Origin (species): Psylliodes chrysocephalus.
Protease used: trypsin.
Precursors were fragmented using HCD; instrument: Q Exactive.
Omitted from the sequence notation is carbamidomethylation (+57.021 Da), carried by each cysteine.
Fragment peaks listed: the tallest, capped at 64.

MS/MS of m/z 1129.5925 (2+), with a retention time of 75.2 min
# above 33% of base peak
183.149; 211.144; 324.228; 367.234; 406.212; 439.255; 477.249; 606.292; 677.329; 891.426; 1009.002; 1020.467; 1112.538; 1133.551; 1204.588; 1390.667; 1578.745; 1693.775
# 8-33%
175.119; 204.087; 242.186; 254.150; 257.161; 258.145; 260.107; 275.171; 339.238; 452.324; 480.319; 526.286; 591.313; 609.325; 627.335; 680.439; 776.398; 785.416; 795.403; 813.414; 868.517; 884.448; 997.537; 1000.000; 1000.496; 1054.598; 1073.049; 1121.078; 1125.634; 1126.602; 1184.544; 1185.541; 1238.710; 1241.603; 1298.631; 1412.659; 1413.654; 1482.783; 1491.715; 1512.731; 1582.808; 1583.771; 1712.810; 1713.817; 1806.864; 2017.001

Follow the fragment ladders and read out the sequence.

With m/z 1129.5925 and charge 2+, the precursor has a neutral mass of 2257.170 Da.

y series, C-terminal end first, starting from the mass of water plus a proton (19.018):
y2 275.171: +256.153 = a gap consistent with K + Q
y3 406.212: +131.041 = M
y4 477.249: +71.037 = A
y5 606.292: +129.043 = E
y6 677.329: +71.037 = A
y7 776.398: +99.069 = V
y8 891.426: +115.028 = D
y9 1020.467: +129.041 = E
y10 1133.551: +113.084 = L/I
y11 1204.588: +71.037 = A
y12 1390.667: +186.079 = W
y13 1491.715: +101.048 = T
y14 1578.745: +87.030 = S
y15 1693.775: +115.030 = D
y16 1806.864: +113.089 = L/I
y18 2017.001: +210.137 = a gap consistent with L/I + P
The last y ion falls 241.18 short of MH+, which corresponds to a gap consistent with K + L/I

b ladder (N-terminus first), start = proton (1.007):
b2 242.186: +241.179 = a gap consistent with K + L/I
b3 339.238: +97.052 = P
b4 452.324: +113.086 = L/I
b6 680.439: +228.115 = a gap consistent with D + L/I, or E + V
b8 868.517: +188.078 = a gap consistent with G + M, or S + T
b9 1054.598: +186.081 = W
b10 1125.634: +71.036 = A
b11 1238.710: +113.076 = L/I
b13 1482.783: +244.073 = a gap consistent with D + E, or M(+15.99) + P

Partial sequence: (241.179 Da)PLLDSTWALEDVAEAM(256.153 Da). Any L could be I.

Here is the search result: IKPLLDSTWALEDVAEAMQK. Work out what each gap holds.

Gap 241.179 -> IK (241.179)
Gap 256.153 -> QK (256.154)
Whole peptide: calculated 2257.166 Da, measured 2257.170.

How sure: 0.99
Interpreted peaks: {"internal-PL-CO": 183.149, "internal-PL": 211.144, "b2": 242.186, "y2-H2O": 257.161, "y2-NH3": 258.145, "internal-MQ": 260.107, "y2": 275.171, "internal-PLL": 324.228, "b3": 339.238, "y3": 406.212, "internal-PLLD": 439.255, "b4": 452.324, "y4": 477.249, "internal-PLLDS": 526.286, "y5": 606.292, "internal-PLLDST": 627.335, "y6": 677.329, "b6": 680.439, "y7": 776.398, "b8": 868.517, "y8": 891.426, "y18-H2O^2": 1000.000, "y18-NH3^2": 1000.496, "y18^2": 1009.002, "y9": 1020.467, "b9": 1054.598, "y19^2": 1073.049, "p-NH3^2": 1121.078, "b10": 1125.634, "y10": 1133.551, "y11": 1204.588, "b11": 1238.710, "y12": 1390.667, "b13": 1482.783, "y13": 1491.715, "y14": 1578.745, "y15": 1693.775, "y16": 1806.864, "y18": 2017.001}